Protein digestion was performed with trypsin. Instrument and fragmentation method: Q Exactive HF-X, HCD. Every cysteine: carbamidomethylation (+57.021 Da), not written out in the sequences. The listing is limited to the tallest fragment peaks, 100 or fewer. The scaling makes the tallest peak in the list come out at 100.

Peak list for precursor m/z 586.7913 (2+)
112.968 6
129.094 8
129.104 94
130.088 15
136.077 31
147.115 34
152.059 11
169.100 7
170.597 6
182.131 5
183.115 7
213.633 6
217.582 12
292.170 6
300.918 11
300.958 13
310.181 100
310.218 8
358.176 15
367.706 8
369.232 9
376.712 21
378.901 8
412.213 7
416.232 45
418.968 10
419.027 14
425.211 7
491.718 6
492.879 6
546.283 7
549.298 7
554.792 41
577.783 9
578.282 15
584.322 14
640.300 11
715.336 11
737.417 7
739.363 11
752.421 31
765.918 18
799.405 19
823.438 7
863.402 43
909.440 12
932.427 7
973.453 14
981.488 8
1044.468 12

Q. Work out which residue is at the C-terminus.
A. Lysine, written K.

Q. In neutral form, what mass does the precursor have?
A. 1171.568 Da, i.e. (m/z − 1.00728) × 2.

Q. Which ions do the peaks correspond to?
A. 147.115 -> y1 +K, 310.181 -> y2 +Y, 425.211 -> y3 +D, 640.300 -> y6 +SAG, 739.363 -> y7 +V, 973.453 -> y9 +SM[+15.9949], 1044.468 -> y10 +A, 863.402 -> b9, 129.104 -> y1-H2O, 130.088 -> y1-NH3, 292.170 -> y2-H2O, 909.440 -> y9-CH4SO, 182.131 -> b2-H2O, 183.115 -> b2-NH3, 799.405 -> b9-CH4SO, 554.792 -> precursor-CH4SO(2+), 577.783 -> precursor-H2O(2+), 578.282 -> precursor-NH3(2+), 136.077 -> immonium Y

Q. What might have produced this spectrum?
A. KASM[+15.9949]VSAGDYK
Assignment confidence: 99%
Not ruled out: n/a

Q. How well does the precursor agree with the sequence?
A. The m/z should be 586.7844 in theory, so the error is +11.7 ppm.

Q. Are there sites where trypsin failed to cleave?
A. 1 missed: after K1.

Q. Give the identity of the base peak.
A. You are looking at y2 at m/z 310.181, which corresponds to the last 2 residues (YK), charge 1+.